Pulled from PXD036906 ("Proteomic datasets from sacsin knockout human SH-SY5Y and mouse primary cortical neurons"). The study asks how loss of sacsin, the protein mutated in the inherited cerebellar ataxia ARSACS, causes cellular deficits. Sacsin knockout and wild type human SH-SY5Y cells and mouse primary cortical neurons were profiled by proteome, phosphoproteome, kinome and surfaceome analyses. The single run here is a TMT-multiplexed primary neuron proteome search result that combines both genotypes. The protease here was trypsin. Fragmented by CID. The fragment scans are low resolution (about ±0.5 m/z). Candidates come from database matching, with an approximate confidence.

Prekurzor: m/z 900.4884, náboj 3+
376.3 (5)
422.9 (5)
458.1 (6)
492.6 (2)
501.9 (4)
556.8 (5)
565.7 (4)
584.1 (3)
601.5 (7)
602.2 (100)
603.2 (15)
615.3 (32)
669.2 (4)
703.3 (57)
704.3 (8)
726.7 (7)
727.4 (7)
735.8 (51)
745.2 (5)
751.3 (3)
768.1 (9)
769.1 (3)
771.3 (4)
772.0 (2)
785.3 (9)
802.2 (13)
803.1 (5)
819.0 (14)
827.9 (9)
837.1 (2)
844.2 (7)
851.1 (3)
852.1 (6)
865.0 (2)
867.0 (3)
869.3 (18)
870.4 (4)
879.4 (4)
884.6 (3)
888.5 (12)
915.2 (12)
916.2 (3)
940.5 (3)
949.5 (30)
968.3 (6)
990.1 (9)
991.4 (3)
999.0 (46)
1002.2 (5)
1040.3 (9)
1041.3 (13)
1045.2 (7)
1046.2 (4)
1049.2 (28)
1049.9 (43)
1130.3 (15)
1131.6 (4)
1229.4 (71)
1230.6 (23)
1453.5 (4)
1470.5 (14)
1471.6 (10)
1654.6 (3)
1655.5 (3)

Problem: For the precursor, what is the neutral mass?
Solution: Applying (m/z − 1.00728) × 3 yields 2698.443 Da.

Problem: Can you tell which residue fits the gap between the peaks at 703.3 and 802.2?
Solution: The difference is 98.9, which corresponds to valine (V), residue mass 99.1.

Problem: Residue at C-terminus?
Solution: Lysine, K.

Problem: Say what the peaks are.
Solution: 376.3 [y1 +K(+229.16)], 602.2 [y3 +PE], 703.3 [y4 +T], 802.2 [y5 +V], 1045.2 [y7 +NE], 1470.5 [y11], 735.8 [y11++], 745.2 [b5], 844.2 [b6 +V], 915.2 [b7 +A], 1002.2 [b8 +S], 1130.3 [b9 +Q], 1229.4 [b10 +V], 615.3 [b10++], 771.3 [b13++ +PNT], 1654.6 [b14 +L], 827.9 [b14++], 949.5 [b16++ +NE], 999.0 [b17++ +V], 1049.9 [b18++ +T], 584.1 [y3-H2O], 726.7 [y11-H2O++], 819.0 [b14-H2O++], 940.5 [b16-H2O++], 990.1 [b17-H2O++], 1040.3 [b18-H2O++], 785.3 [y12++ or y5-NH3], 603.2 [y3 iso1], 704.3 [y4 iso1], 803.1 [y5 iso1], 916.2 [b7 iso1], 1046.2 [y7 iso1], 1230.6 [b10 iso1], 1471.6 [y11 iso1], 1655.5 [b14 iso1]

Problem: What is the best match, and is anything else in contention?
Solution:
1. (+229.16)-SLEGEVASQVPNTLNEVTPEK(+229.16) | 99%

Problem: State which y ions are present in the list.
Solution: y1, y3, y4, y5, y7 and y11.

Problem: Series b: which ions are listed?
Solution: b5, b6, b7, b8, b9, b10, b13, b14, b16, b17 and b18.

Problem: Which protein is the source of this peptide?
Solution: Reticulon-3 (Rtn3, Q9ES97), residues 529 to 549.